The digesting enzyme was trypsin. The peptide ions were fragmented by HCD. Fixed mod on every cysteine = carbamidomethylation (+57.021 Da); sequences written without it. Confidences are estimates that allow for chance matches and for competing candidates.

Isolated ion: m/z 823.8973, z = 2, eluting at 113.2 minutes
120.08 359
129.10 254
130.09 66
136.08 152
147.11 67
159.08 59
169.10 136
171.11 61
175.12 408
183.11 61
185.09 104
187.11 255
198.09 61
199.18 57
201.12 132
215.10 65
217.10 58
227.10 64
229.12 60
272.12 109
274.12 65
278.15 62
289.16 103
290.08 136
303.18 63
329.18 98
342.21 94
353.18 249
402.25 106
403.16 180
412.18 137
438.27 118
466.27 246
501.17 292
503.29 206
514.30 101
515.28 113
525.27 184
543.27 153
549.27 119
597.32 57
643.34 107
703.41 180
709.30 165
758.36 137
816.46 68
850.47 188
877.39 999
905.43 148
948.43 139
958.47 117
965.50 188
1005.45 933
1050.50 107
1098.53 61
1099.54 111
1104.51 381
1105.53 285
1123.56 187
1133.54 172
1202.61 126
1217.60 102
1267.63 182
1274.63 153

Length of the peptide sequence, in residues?
The peptide is 17 residues long.

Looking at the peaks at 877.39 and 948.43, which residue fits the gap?
Spacing 71.04 -> alanine (A), residue mass 71.04.

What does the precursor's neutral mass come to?
The value is 1645.780 Da, the product of (m/z − 1.00728) and 2.

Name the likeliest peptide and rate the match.
N[+0.9840]VGTGLVGAPACGDVMK - 99%

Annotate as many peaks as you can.
129.10 [y1-H2O], 130.09 [y1-NH3], 147.11 [y1], 187.11 [a2], 215.10 [b2], 272.12 [b3], 278.15 [y2], 329.18 [int GTGL], 403.16 [int GDVM], 412.18 [b5-H2O], 501.17 [int PACGD], 515.28 [a6], 525.27 [b6-H2O], 543.27 [b6], 549.27 [y5], 709.30 [y6], 877.39 [y8], 948.43 [y9], 1005.45 [y10], 1098.53 [b12], 1104.51 [y11], 1217.60 [y12], 1274.63 [y13]

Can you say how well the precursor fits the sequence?
By calculation the m/z is 823.8975, which means an error of -0.2 ppm.

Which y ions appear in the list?
y1, y2, y5, y6, y8, y9, y10, y11, y12 and y13.

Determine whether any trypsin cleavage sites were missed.
Missed sites: 0.